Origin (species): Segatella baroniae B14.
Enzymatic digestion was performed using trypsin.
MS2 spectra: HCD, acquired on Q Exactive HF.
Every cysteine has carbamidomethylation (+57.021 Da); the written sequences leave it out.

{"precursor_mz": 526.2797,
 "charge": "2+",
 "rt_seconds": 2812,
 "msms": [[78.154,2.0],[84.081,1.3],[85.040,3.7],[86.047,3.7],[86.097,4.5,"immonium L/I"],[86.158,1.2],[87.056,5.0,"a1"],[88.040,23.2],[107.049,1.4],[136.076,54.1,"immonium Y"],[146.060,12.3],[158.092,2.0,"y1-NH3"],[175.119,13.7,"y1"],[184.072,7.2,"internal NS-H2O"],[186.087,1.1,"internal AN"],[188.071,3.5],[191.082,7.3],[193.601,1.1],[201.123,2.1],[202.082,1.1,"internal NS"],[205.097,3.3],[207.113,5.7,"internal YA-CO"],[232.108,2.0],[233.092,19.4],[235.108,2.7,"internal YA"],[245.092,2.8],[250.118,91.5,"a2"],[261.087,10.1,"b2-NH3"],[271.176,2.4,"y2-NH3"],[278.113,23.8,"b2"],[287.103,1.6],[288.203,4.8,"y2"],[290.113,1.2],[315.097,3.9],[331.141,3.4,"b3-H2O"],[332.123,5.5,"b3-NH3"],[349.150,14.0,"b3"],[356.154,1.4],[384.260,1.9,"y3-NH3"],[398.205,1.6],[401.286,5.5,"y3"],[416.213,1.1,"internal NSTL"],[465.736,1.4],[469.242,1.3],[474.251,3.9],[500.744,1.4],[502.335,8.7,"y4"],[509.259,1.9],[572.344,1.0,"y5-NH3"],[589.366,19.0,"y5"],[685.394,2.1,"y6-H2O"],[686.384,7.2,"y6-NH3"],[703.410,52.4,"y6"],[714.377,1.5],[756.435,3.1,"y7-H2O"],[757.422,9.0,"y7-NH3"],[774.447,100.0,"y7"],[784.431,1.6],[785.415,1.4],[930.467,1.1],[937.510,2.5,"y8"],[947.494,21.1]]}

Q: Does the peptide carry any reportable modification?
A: Modifications to report: none.

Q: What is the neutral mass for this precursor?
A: 1050.545 Da = 2 × (m/z − 1.00728).

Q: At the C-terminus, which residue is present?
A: Arginine (R).

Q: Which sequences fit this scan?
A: NYANSTLLR (very strong)